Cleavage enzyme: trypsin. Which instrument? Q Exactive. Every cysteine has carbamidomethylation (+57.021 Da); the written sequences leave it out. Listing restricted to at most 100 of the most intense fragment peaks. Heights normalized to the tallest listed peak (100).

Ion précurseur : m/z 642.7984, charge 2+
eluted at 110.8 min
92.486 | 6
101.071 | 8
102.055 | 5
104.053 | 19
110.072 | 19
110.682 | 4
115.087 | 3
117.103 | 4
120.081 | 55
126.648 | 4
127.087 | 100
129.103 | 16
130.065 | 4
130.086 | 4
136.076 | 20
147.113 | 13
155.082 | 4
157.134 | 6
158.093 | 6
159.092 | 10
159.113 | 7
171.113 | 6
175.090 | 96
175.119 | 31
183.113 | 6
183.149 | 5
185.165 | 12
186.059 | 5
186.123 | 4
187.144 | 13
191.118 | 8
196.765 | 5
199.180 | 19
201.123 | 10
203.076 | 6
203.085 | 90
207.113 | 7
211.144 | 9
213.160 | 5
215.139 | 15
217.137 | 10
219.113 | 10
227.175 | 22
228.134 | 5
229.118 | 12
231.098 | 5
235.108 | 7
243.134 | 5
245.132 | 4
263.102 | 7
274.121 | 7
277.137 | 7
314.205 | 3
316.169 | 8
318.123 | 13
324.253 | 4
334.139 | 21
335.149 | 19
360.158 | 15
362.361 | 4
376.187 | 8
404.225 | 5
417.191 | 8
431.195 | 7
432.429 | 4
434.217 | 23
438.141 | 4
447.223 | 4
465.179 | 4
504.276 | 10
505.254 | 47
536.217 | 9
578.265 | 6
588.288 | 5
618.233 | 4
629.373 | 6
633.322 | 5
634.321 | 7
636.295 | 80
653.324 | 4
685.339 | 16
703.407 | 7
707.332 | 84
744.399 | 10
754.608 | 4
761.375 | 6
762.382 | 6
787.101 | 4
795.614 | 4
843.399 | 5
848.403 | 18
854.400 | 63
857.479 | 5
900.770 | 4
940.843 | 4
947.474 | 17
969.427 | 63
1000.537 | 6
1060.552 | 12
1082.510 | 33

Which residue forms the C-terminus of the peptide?
That is arginine (R).

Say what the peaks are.
imm(M) (104.05) | imm(F) (120.08) | y1-NH3+ (158.09) | internal AV (171.11) | a2+ (175.09) | y1+ (175.12) | internal FA-CO (191.12) | internal LD-CO (201.12) | b2+ (203.09) | internal ML-CO (217.14) | internal FA (219.11) | internal LD (229.12) | internal DF-CO (235.11) | internal ML (245.13) | internal DF (263.10) | internal AMA (274.12) | b3+ (316.17) | y2-NH3+ (318.12) | internal DFA (334.14) | y2+ (335.15) | internal MLD (360.16) | internal LDF (376.19) | y3-NH3+ (417.19) | b4+ (431.20) | y3+ (434.22) | internal LDFA (447.22) | internal DFAM (465.18) | y4+ (505.25) | b5+ (578.27) | y5+ (636.30) | y6+ (707.33) | y7+ (854.40) | y8+ (969.43) | y9+ (1082.51)

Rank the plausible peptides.
AMLDFAMAVCR
P(correct): 0.99

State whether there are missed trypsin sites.
None.

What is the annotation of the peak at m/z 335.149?
m/z 335.149 corresponds to y2+, i.e. the last 2 residues (CR), charge 1+.